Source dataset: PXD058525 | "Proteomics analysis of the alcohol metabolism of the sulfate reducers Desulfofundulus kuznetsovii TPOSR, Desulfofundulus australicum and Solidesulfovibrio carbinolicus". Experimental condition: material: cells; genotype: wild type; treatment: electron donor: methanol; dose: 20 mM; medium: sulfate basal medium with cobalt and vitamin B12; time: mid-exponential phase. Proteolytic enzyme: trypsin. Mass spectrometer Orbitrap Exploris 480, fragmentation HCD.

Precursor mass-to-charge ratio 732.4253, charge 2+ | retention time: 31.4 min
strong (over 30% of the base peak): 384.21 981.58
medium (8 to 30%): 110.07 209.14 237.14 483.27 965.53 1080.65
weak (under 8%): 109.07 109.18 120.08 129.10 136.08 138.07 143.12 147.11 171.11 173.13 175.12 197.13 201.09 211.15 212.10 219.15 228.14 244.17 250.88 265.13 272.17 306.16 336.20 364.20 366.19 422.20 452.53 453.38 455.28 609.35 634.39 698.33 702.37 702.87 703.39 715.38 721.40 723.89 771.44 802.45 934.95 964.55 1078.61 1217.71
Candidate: FVHVPLPLVTGER (confidence 0.90)
Mods: none | Molecular formula: C69H110N18O17 | Calculated mass: 1462.8296 Da | Bond coverage: 5 of 12 | Source protein: Diphosphate--fructose-6-phosphate 1-phosphotransferase (C3Y92_03630, A0A4P6HGY6) | Protein positions: 403-415 | Order not fixed by the main ion series: F1-V2, P5-L6, P7-E12
Assignments: [(175.12, "y1"), (771.44, "y7"), (981.58, "y9"), (1080.65, "y10"), (1217.71, "y11"), (609.35, "y11++"), (384.21, "b3"), (483.27, "b4"), (964.55, "y9-NH3"), (366.19, "b3-H2O"), (219.15, "a2"), (455.28, "a4"), (197.13, "internal VP"), (209.14, "internal VH-CO"), (211.15, "internal PL"), (237.14, "internal VH"), (336.20, "internal VHV"), (110.07, "immonium H"), (120.08, "immonium F")]